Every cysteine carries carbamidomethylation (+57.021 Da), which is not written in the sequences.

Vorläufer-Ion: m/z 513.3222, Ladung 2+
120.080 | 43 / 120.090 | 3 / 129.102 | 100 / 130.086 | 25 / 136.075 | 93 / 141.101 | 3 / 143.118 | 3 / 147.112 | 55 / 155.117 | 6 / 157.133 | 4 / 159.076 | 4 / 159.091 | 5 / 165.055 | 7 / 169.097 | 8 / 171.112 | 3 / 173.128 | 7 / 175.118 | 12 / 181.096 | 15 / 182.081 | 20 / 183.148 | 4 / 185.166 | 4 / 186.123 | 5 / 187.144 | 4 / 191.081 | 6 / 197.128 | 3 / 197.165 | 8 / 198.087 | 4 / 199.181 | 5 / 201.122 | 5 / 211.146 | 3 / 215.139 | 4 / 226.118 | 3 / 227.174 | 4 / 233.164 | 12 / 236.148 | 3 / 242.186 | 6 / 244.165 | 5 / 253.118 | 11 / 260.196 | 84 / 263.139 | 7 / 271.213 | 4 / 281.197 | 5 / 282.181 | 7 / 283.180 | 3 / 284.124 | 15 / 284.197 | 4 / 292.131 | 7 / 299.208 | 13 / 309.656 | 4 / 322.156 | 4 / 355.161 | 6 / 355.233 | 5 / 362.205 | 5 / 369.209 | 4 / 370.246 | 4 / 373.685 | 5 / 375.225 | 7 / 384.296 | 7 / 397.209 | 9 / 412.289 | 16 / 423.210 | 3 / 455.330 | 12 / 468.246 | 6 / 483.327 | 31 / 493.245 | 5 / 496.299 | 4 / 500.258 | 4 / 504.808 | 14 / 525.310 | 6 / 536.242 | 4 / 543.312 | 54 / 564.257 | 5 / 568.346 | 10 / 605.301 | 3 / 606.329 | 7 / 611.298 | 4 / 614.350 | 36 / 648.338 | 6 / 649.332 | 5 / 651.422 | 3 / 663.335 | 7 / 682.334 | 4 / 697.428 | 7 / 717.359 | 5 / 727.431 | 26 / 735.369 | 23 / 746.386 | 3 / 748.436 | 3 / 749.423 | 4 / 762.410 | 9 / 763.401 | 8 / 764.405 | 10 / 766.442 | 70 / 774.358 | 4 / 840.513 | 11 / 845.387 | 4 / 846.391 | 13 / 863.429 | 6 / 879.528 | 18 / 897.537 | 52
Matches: {"KGLLAPADLK": "near certain"}
Theoretical neutral mass: 1024.6281 Da | Mass error: +1.7 ppm | Matched intensity: 60% | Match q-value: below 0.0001 | Source protein: Serine/threonine-protein phosphatase 2A regulatory subunit rsa-1 (rsa-1, O02217) | Location: 254-263 | Organism: Caenorhabditis elegans | Stretches of unproven order: P6-A7
Fragment matches:
| m/z | ion |
|---|---|
| 147.112 | y1 |
| 260.196 | y2 |
| 375.225 | y3 |
| 543.312 | y5 |
| 614.350 | y6 |
| 727.431 | y7 |
| 840.513 | y8 |
| 897.537 | y9 |
| 186.123 | b2 |
| 299.208 | b3 |
| 412.289 | b4 |
| 483.327 | b5 |
| 651.422 | b7 |
| 766.442 | b8 |
| 879.528 | b9 |
| 129.102 | y1-H2O |
| 130.086 | y1-NH3 |
| 242.186 | y2-H2O |
| 169.097 | b2-NH3 |
| 281.197 | b3-H2O |
| 282.181 | b3-NH3 |
| 233.164 | b5-H2O++ |
| 748.436 | b8-H2O |
| 749.423 | b8-NH3 |
| 271.213 | a3 |
| 384.296 | a4 |
| 455.330 | a5 |
| 504.808 | precursor-NH3++ |
| 143.118 | int GL-CO |
| 171.112 | int GL |
| 199.181 | int LL-CO |
| 227.174 | int LL |
| 284.124 | int PAD |
| 284.197 | int GLL |
| 355.161 | int APAD |
| 355.233 | int GLLA |
| 397.209 | int PADL |

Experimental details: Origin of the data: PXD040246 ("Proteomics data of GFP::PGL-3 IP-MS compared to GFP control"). Species of origin: Caenorhabditis elegans. Cleaved with trypsin. The measurements used Orbitrap Exploris 480 as the mass spectrometer and HCD for fragmentation.